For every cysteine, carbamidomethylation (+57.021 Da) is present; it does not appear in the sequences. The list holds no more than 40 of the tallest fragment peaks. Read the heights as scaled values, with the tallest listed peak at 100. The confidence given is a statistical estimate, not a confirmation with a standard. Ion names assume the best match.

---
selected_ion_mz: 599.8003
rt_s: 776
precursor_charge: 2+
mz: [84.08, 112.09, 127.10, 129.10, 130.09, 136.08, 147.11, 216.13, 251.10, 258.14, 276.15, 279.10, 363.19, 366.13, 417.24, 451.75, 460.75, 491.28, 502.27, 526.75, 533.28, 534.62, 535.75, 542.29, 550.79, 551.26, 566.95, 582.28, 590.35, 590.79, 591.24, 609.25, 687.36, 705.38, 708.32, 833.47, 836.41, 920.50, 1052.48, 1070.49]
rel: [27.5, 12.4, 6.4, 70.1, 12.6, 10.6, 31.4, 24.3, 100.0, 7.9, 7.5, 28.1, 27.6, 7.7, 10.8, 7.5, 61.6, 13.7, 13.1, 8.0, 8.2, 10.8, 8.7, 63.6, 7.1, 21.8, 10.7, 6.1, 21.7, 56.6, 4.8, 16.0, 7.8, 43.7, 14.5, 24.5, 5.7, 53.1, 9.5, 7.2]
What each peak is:
84.08	imm K-NH3
129.10	y1-H2O
130.09	y1-NH3
136.08	imm Y
147.11	y1
216.13	int. SK
251.10	a2
258.14	y2-H2O
276.15	y2
279.10	b2
363.19	y3
366.13	b3
417.24	y7++
451.75	y8-H2O++
460.75	y8++
491.28	y4
526.75	b9++
533.28	y9-H2O++
542.29	y9++
590.35	y5
590.79	prec-H2O++
591.24	b5-H2O
609.25	b5
687.36	y6-H2O
705.38	y6
708.32	b6
833.47	y7
836.41	b7
920.50	y8
1052.48	b9
Ranking:
* DYSKDVKSEK (very strong)
Elemental formula: C51H83N13O20
Precursor error: -1.4 ppm
Intensity explained: 88%
Bonds covered: 9 of 9
Organism: Homo sapiens
Neutral mass: 1197.586 Da
Order not fixed by the main ion series: none

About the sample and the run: The origin of the sample is Homo sapiens. Conditions of this sample: strain: HEK293T; material: cells. Cleaved with trypsin. Fragmentation mode: HCD.